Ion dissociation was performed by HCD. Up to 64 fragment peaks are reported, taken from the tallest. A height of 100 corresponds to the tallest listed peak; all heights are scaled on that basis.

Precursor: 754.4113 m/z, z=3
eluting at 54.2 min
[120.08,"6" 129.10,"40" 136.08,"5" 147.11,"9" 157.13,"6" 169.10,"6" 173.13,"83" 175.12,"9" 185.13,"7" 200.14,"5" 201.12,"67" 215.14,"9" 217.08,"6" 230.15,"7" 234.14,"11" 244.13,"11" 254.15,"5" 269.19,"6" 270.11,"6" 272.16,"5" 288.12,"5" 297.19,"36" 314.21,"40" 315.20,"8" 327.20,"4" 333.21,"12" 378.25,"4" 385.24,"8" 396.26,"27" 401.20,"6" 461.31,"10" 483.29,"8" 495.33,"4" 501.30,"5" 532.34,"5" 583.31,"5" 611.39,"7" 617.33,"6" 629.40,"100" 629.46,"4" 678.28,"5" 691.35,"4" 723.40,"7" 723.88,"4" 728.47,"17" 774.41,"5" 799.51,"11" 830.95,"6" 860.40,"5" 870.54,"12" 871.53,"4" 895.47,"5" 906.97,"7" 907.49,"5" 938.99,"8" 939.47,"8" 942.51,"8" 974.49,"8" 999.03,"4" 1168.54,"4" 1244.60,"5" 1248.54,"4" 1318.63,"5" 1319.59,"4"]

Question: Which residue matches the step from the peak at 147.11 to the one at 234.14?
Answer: Between the peaks lies a gap of 87.03, matching serine (S), for which the residue mass is 87.03.

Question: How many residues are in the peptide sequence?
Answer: 22 residues long.

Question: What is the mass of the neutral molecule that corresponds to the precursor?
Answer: The expression (m/z − 1.00728) × 3 evaluates to 2260.212 Da.

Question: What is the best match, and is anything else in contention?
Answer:
  SLLASELTKDDAM[Oxidation]AAVPAKVSK (prob. 99%)

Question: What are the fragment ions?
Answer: 147.11 is y1 +K | 234.14 is y2 +S | 333.21 is y3 +V | 461.31 is y4 +K | 532.34 is y5 +A | 629.40 is y6 +P | 315.20 is y6++ | 728.47 is y7 +V | 799.51 is y8 +A | 870.54 is y9 +A | 723.88 is y14++ | 774.41 is y15++ +T | 830.95 is y16++ +L | 895.47 is y17++ +E | 938.99 is y18++ +S | 201.12 is b2 +SL | 314.21 is b3 +L | 385.24 is b4 +A | 129.10 is y1-H2O | 611.39 is y6-H2O | 583.31 is b6-H2O | 173.13 is a2 | 157.13 is internal LA-CO | 169.10 is internal PA | 185.13 is internal LA | 200.14 is internal AK | 215.14 is internal LT | 217.08 is internal SE | 230.15 is internal TK | 244.13 is internal KD | 254.15 is internal LAS-H2O | 270.11 is internal ASE-H2O | 272.16 is internal LAS | 288.12 is internal ASE | 297.19 is internal PAK | 396.26 is internal VPAK | 401.20 is internal LASE | 483.29 is internal PAKVS